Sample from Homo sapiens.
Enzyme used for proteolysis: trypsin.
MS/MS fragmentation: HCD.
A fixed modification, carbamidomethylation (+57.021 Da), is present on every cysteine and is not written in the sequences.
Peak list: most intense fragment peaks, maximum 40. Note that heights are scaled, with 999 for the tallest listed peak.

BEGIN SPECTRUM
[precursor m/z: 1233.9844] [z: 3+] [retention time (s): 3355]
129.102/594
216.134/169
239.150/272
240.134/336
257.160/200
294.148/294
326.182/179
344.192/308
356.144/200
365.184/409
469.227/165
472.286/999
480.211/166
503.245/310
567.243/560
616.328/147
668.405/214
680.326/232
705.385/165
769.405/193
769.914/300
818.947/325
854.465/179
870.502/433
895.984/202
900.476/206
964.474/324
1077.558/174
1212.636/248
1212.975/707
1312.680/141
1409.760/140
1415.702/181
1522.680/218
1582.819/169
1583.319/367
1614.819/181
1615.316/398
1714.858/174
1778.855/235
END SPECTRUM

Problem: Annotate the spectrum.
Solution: y1-H2O at 129.102, internal SK at 216.134, b2-H2O at 239.150, b2-NH3 at 240.134, b2 at 257.160, y2 at 294.148, b3-H2O at 326.182, b3 at 344.192, internal PEE at 356.144, y3 at 365.184, internal PEEI at 469.227, b4 at 472.286, y4 at 480.211, y5-CH4SO at 503.245, y5 at 567.243, y6-CH4SO at 616.328, b6 at 668.405, y6 at 680.326, b13^2 at 705.385, b14^2 at 769.405, b14^2 iso1 at 769.914, b15^2 at 818.947, b16^2 at 854.465, b8 at 870.502, b17-H2O^2 at 895.984, y9-CH4SO at 900.476, y9 at 964.474, y10 at 1077.558, precursor-CH4SO^3 at 1212.636, precursor-CH4SO^3 iso1 at 1212.975, b13 at 1409.760, y27^2 at 1415.702, y31-CH4SO^2 at 1582.819, y31-CH4SO^2 iso1 at 1583.319, y31^2 at 1614.819, y31^2 iso1 at 1615.316, y17-CH4SO at 1714.858, y17 at 1778.855

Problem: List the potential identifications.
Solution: KQSKPVTTPEEIAQVATISANGDKEIGNIISDAM[Oxidation]K
Confidence in the match: almost certain, 99%